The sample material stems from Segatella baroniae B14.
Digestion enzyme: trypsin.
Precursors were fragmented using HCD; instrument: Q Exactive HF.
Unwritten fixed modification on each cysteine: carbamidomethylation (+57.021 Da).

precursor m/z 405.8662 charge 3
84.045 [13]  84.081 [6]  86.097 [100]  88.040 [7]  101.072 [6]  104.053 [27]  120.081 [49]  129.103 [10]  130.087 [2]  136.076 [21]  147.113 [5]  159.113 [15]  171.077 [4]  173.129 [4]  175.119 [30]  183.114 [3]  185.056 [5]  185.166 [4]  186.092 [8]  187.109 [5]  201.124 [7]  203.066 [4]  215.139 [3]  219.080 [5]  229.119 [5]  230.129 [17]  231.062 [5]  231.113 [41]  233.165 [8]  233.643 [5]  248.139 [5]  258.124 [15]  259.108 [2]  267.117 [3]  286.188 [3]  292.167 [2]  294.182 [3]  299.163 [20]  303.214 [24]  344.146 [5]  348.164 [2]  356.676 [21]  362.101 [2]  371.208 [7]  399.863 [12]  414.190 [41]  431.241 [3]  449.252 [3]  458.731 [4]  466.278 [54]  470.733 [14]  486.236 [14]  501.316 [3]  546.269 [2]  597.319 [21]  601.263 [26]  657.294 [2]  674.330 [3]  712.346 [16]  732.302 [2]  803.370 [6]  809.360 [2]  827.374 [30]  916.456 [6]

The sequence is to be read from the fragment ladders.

The precursor appears at m/z 405.8662 with charge 3+; its neutral mass is 1214.577 Da.

y-ion series, C-terminus onward, starting at 19.018 (water plus a proton):
y1 175.119: +156.101 = R
y2 303.214: +128.095 = K
y3 466.278: +163.064 = Y
y4 597.319: +131.041 = M
y5 712.346: +115.027 = D
y6 827.374: +115.028 = D
Intact peptide (MH+) less the final y ion: 388.21 = a gap that this step does not resolve

Together the steps give <388.21>DDMYKR, with each open stretch written as its mass.

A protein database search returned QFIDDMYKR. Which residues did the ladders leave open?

388.21 = QFI (calculated 388.211)
Peptide mass: 1214.575 Da (calculated).

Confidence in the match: 0.99
Matched peaks: L/I immonium = 86.097; y3 = 466.278; F immonium = 120.081; y6²⁺ = 414.190; y6 = 827.374; y1 = 175.119; M immonium = 104.053; b5-H2O = 601.263; y2 = 303.214; y4 = 597.319; y5²⁺ = 356.676; Y immonium = 136.076; y4²⁺ = 299.163; y5 = 712.346; b2-H2O = 258.124; y7²⁺ = 470.733; b4-H2O = 486.236; Q-NH3 immonium = 84.045; precursor-H2O³⁺ = 399.863; D immonium = 88.040; b3-H2O = 371.208; K-NH3 immonium = 84.081; a1 = 101.072; int IDD = 344.146; int DD = 231.062; int ID = 229.119; y3²⁺ = 233.643; a2 = 248.139; int DD-CO = 203.066; y2-NH3 = 286.188; y3-NH3 = 449.252; int DDM = 362.101; b2-NH3 = 259.108; y5-NH3²⁺ = 348.164; y6-H2O = 809.360; int YK = 292.167; b6-H2O = 732.302
Likely also present: LSVLEQDHFK/3 at m/z 405.88, with y1 = 147.113; b2 = 201.124; y2 = 294.182; y3 = 431.241; y4 = 546.269; y5 = 674.330; y6 = 803.370; y7 = 916.456